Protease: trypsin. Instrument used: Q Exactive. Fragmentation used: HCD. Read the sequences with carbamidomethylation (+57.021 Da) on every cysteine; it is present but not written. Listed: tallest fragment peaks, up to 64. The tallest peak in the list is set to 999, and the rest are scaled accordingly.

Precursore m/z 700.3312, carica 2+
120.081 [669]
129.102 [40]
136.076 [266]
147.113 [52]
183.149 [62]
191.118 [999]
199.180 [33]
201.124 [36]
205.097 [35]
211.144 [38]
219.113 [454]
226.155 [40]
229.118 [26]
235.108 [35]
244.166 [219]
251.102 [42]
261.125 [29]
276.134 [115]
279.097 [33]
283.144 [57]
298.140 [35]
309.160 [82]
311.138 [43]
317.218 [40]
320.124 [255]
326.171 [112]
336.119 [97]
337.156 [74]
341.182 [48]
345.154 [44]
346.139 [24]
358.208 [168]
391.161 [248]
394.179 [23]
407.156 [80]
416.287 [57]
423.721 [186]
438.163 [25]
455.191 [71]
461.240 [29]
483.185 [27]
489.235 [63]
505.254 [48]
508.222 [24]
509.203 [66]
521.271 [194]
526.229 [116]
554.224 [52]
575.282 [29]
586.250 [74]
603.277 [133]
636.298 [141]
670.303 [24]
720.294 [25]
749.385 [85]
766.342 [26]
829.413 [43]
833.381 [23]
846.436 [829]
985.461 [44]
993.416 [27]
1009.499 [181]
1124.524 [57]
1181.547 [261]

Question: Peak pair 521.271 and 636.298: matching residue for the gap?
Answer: Taking the difference yields 115.027, in agreement with aspartate (D), residue mass 115.027.

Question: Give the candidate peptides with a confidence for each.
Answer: AFGDYPIDYNPK 0.99

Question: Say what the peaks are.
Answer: y(1) = 147.113, y(2) = 244.166, y(3) = 358.208, y(4) = 521.271, y(5) = 636.298, y(6) = 749.385, y(7) = 846.436, y(7)++ = 423.721, y(8) = 1009.499, y(8)++ = 505.254, y(9) = 1124.524, y(10) = 1181.547, b(2) = 219.113, b(3) = 276.134, b(4) = 391.161, b(5) = 554.224, y(1)-H2O = 129.102, y(2)-H2O = 226.155, y(3)-NH3 = 341.182, y(7)-NH3 = 829.413, a(2) = 191.118, a(5) = 526.229, int PI-CO = 183.149, int ID-CO = 201.124, int FG = 205.097, int PI = 211.144, int ID = 229.118, int DY-CO = 251.102, int YP = 261.125, int DY = 279.097, int FGD = 320.124, int PID = 326.171, int GDY = 336.119, int FGDY = 483.185, int DYPI = 489.235, int PIDYN = 603.277, imm. F = 120.081, imm. Y = 136.076

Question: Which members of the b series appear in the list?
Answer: b2, b3, b4 and b5.

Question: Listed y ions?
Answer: y1, y2, y3, y4, y5, y6, y7, y8, y9 and y10.

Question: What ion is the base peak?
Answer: The peak at m/z 191.118 is the ion a(2), which here means the first 2 residues (AF), charge 1+, minus CO.